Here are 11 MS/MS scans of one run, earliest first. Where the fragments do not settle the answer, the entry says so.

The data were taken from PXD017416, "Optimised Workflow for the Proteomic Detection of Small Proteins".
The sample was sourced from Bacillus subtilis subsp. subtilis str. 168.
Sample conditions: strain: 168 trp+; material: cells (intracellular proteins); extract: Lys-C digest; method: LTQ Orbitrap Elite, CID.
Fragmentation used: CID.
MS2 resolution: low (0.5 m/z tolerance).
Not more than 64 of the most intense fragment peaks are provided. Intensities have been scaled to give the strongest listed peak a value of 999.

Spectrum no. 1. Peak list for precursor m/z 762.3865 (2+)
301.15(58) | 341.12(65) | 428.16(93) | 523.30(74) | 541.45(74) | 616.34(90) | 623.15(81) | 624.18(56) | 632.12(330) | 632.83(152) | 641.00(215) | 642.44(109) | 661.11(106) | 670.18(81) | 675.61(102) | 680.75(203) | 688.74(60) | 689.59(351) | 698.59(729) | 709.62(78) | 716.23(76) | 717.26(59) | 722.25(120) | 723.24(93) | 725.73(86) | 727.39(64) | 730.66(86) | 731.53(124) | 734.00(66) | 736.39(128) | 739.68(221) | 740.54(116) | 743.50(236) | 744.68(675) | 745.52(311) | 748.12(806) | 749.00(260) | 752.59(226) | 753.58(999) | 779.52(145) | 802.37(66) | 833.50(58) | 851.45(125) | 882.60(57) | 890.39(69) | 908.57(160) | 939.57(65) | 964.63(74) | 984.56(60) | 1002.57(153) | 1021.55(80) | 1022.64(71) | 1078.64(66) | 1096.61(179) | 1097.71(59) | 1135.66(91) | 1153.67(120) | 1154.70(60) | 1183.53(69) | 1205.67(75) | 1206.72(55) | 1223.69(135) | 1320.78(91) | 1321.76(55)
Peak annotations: -
Peptide call: no confident match

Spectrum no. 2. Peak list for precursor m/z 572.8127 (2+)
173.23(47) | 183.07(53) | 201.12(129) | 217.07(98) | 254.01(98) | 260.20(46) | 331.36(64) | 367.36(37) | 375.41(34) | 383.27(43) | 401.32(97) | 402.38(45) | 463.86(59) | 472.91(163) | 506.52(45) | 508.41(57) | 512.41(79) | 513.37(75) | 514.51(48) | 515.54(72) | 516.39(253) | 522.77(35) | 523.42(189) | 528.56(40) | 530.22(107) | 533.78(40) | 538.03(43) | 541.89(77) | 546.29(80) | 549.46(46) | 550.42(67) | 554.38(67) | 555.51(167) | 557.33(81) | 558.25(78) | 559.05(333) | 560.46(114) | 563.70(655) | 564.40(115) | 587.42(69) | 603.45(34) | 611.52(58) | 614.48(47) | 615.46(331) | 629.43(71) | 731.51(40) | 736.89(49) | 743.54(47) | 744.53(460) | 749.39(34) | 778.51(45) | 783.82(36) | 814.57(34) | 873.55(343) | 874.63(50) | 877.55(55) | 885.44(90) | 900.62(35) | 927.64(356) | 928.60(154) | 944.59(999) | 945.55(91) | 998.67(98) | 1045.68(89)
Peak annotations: y2+ +LK (260.20), y3+ +A (331.36), y4+ +A (402.38), y5+ +N (516.39), y6+ +V (615.46), y7+ +E (744.53), y8+ +E (873.55), y9+ +A (944.59), y9++ (472.91), y10+ +T (1045.68), y10++ (523.42), b2+ +VT (201.12), b4+ +AE (401.32), b5+ +E (530.22), b6+ +V (629.43), b7+ +N (743.54), b8+ +A (814.57), b9+ +A (885.44), b10+ +L (998.67), b4-H2O+ (383.27), b5-H2O+ (512.41), b6-H2O+ (611.52), a2+ (173.23), parent-H2O++ (563.70), y8+ 13C (874.63), y9+ 13C (945.55)
Peptide call: VTAEEVNAALK, 99%
Molecular formula: C49H85N13O18 | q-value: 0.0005 | Protein match: Glyceraldehyde-3-phosphate dehydrogenase 1 (gapA, P09124) | Order taken from the database: none

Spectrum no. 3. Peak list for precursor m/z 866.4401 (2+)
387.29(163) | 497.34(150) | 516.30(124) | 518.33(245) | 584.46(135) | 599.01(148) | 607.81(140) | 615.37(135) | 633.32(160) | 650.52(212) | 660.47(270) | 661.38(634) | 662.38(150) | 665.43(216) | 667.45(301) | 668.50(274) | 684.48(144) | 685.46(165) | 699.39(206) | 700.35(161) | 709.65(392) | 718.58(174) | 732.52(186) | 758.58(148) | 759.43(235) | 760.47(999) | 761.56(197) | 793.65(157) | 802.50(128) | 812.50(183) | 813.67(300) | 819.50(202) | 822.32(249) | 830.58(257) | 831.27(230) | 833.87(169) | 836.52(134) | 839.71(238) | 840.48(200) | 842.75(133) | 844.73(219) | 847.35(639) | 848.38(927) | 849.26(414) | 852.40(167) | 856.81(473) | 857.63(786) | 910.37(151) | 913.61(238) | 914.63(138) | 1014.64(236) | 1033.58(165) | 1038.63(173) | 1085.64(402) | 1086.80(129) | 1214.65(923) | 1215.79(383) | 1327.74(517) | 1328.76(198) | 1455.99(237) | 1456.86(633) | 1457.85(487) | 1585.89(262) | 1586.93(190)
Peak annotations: y4+ (518.33), y6+ +AE (718.58), y7+ +T (819.50), y9+ +LT (1033.58), y12++ +IRD (709.65), y14++ +NE (831.27), b5+ (584.46), b6+ +D (699.39), b7+ +L (812.50), b8+ +T (913.61), b9+ +T (1014.64), b10+ +A (1085.64), b11+ +E (1214.65), b12+ +I (1327.74), b13+ +E (1456.86), b14+ +Q[Deamidated] (1585.89), b14++ (793.65), y3-H2O+ (387.29), y7-NH3+ (802.50), parent-H2O++ (857.63), b8+ 13C (914.63), b10+ 13C (1086.80), b11+ 13C (1215.79), b12+ 13C (1328.76), b13+ 13C (1457.85), b14+ 13C (1586.93)
Peptide call: ANEIRDLTTAEIEQ[Deamidated]K, 95%
Molecular formula: C72H122N20O29 | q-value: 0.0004 | Protein match: Large ribosomal subunit protein uL29 (rpmC, P12873) | Order taken from the database: N2-E3, I4-R5

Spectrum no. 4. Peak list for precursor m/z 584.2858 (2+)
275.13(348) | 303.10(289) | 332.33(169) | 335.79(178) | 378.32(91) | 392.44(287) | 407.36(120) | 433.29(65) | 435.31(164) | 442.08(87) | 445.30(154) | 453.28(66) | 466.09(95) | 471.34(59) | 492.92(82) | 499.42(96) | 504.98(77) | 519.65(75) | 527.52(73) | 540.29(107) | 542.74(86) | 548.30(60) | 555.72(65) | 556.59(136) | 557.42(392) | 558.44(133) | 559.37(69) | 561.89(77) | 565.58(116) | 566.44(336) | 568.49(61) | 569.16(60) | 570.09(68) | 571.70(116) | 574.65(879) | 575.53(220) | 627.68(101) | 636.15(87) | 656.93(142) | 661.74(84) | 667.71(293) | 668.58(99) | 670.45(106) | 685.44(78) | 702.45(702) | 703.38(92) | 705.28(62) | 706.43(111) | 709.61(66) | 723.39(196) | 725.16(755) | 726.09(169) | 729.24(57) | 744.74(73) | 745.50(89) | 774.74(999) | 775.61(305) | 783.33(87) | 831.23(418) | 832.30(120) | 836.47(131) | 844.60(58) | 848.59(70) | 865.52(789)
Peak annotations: y3+ +GQK (332.33), y4+ +I (445.30), y6+ +QE (702.45), y7+ +Y (865.52), y7++ (433.29), b2+ +[Delta:H(2)C(2)]-EF (303.10), b5+ +YQE (723.39), b6+ +I (836.47), y6-NH3+ (685.44), b5-H2O+ (705.28), b5-NH3+ (706.43), a2+ or y2+ (275.13), y6+ 13C (703.38)
Peptide call: [Delta:H(2)C(2)]-EFYQEIGQK, 80%

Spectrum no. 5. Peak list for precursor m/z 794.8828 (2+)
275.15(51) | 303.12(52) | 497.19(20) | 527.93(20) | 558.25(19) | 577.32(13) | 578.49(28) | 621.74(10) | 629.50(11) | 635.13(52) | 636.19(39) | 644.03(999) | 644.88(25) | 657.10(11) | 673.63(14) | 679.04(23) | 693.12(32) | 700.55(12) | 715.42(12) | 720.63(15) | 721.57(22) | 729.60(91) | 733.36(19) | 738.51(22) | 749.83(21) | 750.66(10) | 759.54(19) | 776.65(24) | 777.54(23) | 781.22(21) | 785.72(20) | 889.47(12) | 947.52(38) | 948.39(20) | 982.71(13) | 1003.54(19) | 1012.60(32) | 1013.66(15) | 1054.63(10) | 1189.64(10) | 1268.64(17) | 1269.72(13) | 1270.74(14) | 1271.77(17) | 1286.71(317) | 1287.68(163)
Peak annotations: -
Peptide call: unassigned

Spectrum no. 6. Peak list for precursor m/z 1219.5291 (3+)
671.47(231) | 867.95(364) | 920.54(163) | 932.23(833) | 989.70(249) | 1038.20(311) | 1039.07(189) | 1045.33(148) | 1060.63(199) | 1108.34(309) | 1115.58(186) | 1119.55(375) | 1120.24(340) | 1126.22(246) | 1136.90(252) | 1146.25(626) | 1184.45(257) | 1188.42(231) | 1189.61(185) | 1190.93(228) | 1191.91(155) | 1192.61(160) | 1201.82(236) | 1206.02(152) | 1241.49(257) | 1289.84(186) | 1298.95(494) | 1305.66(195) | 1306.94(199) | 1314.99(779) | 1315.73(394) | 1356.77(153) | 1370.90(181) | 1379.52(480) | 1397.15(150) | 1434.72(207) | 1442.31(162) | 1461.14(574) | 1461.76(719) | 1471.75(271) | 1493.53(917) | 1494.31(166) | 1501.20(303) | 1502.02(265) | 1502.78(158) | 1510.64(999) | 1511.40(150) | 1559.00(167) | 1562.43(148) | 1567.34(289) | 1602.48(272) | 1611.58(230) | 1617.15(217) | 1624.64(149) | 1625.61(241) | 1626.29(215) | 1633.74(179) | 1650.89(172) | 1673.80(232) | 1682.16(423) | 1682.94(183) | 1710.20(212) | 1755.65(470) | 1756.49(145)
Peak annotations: y5+ (671.47), y8+ +NC[Carbamidomethyl]D (1060.63), y15++ (932.23), y16++ +D (989.70), y17++ +P (1038.20), y18++ +Y (1119.55), y19++ +E (1184.45), y21++ +FN[Deamidated] (1314.99), y22++ +E (1379.52), y23++ +Y (1461.14), y24++ +V (1510.64), y25++ +I (1567.34), y25+++ (1045.33), y28+++ +DTS (1146.25), b22++ (1298.95), b25++ +NC[Carbamidomethyl]D (1493.53), b27++ +YT (1625.61), b28++ +L (1682.16), b29++ +F (1755.65), y20++ or b21++ (1241.49)
Peptide call: GYDTSIVYEFN[Deamidated]EYPDARSGRC[Carbamidomethyl]DNC[Carbamidomethyl]DYTLFK, 75%

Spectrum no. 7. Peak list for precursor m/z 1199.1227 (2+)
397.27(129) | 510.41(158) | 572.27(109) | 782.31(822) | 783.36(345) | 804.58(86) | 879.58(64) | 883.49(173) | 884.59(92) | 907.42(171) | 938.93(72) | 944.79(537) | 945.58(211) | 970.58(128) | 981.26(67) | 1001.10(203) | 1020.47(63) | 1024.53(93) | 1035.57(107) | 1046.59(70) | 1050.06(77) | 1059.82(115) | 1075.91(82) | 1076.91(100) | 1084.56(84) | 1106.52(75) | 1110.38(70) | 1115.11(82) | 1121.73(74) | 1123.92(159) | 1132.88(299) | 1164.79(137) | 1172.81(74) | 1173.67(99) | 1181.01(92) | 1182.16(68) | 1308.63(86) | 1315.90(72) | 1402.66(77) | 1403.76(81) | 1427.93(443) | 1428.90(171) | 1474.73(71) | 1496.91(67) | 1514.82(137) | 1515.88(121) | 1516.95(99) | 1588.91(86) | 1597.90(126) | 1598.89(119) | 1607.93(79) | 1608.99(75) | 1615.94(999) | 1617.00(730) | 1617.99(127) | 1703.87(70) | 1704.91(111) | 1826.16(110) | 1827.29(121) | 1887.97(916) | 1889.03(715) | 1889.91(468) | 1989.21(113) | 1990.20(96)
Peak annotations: y4+ (572.27), y6+ +PL (782.31), y7+ +T (883.49), y8+ +S (970.58), y11+ +RYL (1402.66), y13+ +GE (1588.91), y14+ +N[Deamidated] (1703.87), y16+ +PS (1887.97), y16++ (944.79), y17++ +I (1001.10), b4+ (397.27), b5+ +I (510.41), b13+ (1427.93), b14+ +S (1514.82), b15+ +T (1615.94), b17+ +PL (1826.16), b18+ +Y (1989.21), b20++ +QF (1132.88), b14-H2O+ (1496.91), b15-H2O+ (1597.90), y6+ 13C (783.36), y7+ 13C (884.59), y11+ 13C (1403.76), b13+ 13C (1428.90), b14+ 13C (1515.88), b15+ 13C (1617.00), b17+ 13C (1827.29), y16+ 13C (1889.03), b18+ 13C (1990.20)
Peptide call: VLAIIPSN[Deamidated]GERYLSTPLYQFD, 95%
Molecular formula: C111H169N25O34 | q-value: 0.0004 | Protein match: Cysteine synthase (cysK, P37887) | Order taken from the database: V1-I4, P6-S7, G9-E10, R11-L13, P16-L17, Q19-F20

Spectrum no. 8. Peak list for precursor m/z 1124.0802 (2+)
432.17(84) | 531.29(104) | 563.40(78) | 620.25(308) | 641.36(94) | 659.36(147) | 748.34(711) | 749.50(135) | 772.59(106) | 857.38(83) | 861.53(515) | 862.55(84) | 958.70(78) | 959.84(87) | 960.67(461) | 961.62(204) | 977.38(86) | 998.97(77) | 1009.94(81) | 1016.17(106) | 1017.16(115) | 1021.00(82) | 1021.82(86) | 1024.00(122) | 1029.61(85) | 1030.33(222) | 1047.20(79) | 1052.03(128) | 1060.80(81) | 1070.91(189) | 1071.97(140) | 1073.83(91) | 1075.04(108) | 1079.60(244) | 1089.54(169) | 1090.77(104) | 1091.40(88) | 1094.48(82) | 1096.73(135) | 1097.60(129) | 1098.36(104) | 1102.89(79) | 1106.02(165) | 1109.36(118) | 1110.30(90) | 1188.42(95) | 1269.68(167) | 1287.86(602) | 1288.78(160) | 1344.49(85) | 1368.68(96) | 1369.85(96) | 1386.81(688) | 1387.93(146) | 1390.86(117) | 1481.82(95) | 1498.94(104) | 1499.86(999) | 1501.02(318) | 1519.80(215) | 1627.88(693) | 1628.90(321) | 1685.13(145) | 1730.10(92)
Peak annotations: y6+ (563.40), y7+ +G (620.25), y9+ +GA (748.34), y10+ +I (861.53), y11+ +V (960.67), y15+ (1390.86), y16+ +E (1519.80), y18+ +PI (1730.10), b8+ (857.38), b9+ +T (958.70), b12+ +DTL (1287.86), b13+ +V (1386.81), b14+ +I (1499.86), b16+ +GA (1627.88), b17+ +G (1685.13), b12-H2O+ (1269.68), b13-H2O+ (1368.68), b14-H2O+ (1481.82), y12+ or b10+ (1073.83), y9+ 13C (749.50), y10+ 13C (862.55), y11+ 13C (961.62), b12+ 13C (1288.78), b13-H2O+ 13C (1369.85), b13+ 13C (1387.93), b14+ 13C (1501.02), b16+ 13C (1628.90)
Peptide call: VVGDFPIETDTLVIGAGPGGYVA, 90%
Molecular formula: C103H159N23O33 | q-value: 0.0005 | Protein match: Dihydrolipoyl dehydrogenase (pdhD, P21880) | Order taken from the database: V1-F5, P6-I7, D10-L12, G15-A16, P18-A23

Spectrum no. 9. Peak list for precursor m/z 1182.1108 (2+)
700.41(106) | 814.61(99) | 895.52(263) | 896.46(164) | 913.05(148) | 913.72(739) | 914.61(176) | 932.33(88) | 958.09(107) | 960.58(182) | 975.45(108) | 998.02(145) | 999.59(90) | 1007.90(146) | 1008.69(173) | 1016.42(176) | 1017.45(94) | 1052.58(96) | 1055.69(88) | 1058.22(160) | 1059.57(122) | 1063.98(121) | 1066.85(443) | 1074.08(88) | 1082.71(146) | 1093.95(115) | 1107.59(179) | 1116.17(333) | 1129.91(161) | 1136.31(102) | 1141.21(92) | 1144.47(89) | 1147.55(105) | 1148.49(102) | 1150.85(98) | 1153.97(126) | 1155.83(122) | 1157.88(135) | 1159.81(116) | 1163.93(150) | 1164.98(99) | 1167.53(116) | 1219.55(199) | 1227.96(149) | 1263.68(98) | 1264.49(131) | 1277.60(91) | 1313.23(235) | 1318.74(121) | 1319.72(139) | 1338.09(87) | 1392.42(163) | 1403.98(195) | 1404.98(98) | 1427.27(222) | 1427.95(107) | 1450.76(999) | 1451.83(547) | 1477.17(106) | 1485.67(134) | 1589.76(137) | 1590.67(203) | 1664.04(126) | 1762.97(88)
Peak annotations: y9+ (960.58), y10+ +V (1059.57), y13+ +PFF (1450.76), y15+ +NV (1664.04), y16+ +V (1762.97), b7+ (700.41), b8+ +N (814.61), b9+ +V (913.72), b11+ +PF (1157.88), b13+ +FV (1403.98), b9-H2O+ (895.52), b9+ 13C (914.61), b13+ 13C (1404.98), y13+ 13C (1451.83)
Peptide call: TETGLVVNVPFFVNEGDTLVVN, 90%
Molecular formula: C107H167N25O35 | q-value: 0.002 | Protein match: Elongation factor P (efp, P49778) | Order taken from the database: T1-V6, P10-F11, N14-N22

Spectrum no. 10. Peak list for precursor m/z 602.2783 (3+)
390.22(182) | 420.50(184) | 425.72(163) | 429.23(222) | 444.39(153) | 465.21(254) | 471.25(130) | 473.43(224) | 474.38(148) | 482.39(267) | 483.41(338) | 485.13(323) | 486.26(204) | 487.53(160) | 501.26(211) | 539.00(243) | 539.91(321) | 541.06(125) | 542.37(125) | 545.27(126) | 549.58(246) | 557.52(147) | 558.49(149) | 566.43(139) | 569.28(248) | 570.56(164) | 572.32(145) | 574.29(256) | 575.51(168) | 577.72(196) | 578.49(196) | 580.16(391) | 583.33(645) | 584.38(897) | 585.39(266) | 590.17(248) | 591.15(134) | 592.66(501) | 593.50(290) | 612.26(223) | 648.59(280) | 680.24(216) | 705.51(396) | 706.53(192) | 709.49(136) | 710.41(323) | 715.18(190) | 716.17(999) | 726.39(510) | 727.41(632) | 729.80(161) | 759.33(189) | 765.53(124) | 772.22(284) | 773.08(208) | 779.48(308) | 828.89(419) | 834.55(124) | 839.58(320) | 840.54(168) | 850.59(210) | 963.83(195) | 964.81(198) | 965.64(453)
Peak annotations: y4+ (465.21), y5+ +F (612.26), y6+ +D (727.41), b5+ (569.28), b7+ +PL (779.48), b8+ +A (850.59), b8++ (425.72), b9+ +D (965.64), b9++ (483.41), b10++ +L (539.91), y3-H2O+ or b7++ (390.22)
Peptide call: [Delta:H(2)C(2)]-LWGDAPLADLDFGM[Oxidation]NQ, 35%

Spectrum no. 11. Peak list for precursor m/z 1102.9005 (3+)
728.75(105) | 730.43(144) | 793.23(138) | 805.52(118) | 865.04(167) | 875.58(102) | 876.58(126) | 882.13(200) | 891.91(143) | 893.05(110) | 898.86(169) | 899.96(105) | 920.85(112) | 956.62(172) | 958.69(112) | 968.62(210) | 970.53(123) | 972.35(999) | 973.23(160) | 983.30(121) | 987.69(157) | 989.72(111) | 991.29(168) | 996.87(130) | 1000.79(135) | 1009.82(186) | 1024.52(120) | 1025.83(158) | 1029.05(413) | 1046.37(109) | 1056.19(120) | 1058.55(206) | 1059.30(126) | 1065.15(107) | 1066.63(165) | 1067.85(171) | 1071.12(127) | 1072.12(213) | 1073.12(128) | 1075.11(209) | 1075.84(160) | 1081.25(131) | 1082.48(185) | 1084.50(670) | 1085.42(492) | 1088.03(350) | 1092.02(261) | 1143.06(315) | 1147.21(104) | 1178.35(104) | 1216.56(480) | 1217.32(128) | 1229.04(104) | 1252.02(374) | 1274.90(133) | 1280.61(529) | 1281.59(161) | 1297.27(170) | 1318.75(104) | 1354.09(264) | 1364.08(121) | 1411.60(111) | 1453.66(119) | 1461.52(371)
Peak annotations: y19++ (972.35), y20++ +L (1029.05), y22++ +VE (1143.06), y23++ +F (1216.56), y24++ +A (1252.02), y25++ +G (1280.61), y26++ +F (1354.09), y28++ +TN (1461.52), b9+ (875.58), b18++ (882.13)
Peptide call: ITGITNFGAFVELPGGSTGLVHISEVADN[Deamidated]YVK, 35%